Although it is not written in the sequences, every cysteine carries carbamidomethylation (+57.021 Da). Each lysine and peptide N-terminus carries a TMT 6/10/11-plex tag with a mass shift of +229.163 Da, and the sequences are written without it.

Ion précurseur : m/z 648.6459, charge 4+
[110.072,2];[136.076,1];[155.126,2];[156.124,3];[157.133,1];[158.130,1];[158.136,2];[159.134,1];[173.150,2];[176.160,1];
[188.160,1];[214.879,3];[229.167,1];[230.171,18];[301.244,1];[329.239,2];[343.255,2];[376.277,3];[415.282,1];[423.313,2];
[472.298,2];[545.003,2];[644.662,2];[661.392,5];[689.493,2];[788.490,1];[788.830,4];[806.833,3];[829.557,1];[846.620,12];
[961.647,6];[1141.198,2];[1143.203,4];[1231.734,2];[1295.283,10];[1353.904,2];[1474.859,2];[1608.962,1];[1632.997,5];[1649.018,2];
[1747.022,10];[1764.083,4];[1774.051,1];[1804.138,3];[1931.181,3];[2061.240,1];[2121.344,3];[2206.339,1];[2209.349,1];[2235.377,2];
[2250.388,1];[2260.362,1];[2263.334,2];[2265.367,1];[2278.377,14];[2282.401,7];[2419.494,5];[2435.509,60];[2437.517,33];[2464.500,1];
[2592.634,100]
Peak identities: 376.277 = y1+ +K | 661.392 = y4+ +PGM | 1804.138 = y10+ | 2263.334 = y15+ | 329.239 = b1+ +V | 1474.859 = b10+ | 1931.181 = b12+ +VK | 301.244 = a1+ | 230.171 = whole tag
Best match: VVASSDKTVEVKPGMK - probable
Monoisotopic mass: 2590.5539 Da
Error: +0.2 ppm
Intensity explained: 10%
Backbone bonds with an ion: 5 of 15
Source protein: CREB-binding protein (CREBBP, Q92793)
Species: Homo sapiens
Precursor neutral mass: 2590.554 Da
Order not fixed by the main ion series: V2-D6, K7-E10, V11-K12, P13-M15

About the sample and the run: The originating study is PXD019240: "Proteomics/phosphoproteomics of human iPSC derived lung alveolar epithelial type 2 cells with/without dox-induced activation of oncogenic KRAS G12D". organism=Homo sapiens. Digest: trypsin. Which instrument? Q Exactive HF-X. Multiply charged fragments may be listed at their singly charged m/z, since the data were charge-deconvoluted.